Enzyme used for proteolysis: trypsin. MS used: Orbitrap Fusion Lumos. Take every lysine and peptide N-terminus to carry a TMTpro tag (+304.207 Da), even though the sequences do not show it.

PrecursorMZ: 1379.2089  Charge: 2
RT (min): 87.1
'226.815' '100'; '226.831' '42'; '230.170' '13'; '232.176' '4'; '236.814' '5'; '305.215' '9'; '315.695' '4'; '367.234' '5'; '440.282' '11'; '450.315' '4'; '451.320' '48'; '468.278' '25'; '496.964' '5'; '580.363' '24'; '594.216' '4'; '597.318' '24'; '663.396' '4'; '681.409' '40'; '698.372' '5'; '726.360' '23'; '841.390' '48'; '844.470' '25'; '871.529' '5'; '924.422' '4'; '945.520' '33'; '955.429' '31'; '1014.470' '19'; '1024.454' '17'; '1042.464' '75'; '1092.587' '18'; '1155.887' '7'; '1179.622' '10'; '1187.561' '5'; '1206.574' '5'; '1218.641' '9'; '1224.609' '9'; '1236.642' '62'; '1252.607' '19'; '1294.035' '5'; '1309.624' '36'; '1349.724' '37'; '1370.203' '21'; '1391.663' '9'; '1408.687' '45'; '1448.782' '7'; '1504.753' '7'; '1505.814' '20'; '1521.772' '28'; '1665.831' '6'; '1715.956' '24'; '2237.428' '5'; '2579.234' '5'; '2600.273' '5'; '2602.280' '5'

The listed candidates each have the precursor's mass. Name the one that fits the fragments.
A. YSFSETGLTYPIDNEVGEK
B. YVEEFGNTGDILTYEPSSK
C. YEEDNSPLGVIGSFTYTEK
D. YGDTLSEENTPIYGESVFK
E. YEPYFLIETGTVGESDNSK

(C)
For the b and y ions, the match counts are 3 for A, 2 for B, 23 for C, 2 for D and 3 for E.

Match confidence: 99%
Matched peaks:
tag ion: 305.22
int. PLGV: 367.23
a_1: 440.28
y_1: 451.32
b_1: 468.28
y_2: 580.36
b_2: 597.32
y_3-H2O: 663.40
y_3: 681.41
a_3: 698.37
b_3: 726.36
b_4: 841.39
y_4: 844.47
y_5: 945.52
b_5: 955.43
a_6: 1014.47
b_6-H2O: 1024.45
b_6: 1042.46
y_6: 1092.59
y_7: 1179.62
y_8-H2O: 1218.64
a_8: 1224.61
y_8: 1236.64
b_8: 1252.61
b_9: 1309.62
y_9: 1349.72
parent-H2O++: 1370.20
b_10-NH3: 1391.66
b_10: 1408.69
y_10: 1448.78
b_11-NH3: 1504.75
y_11: 1505.81
b_11: 1521.77
b_13: 1665.83
y_13: 1715.96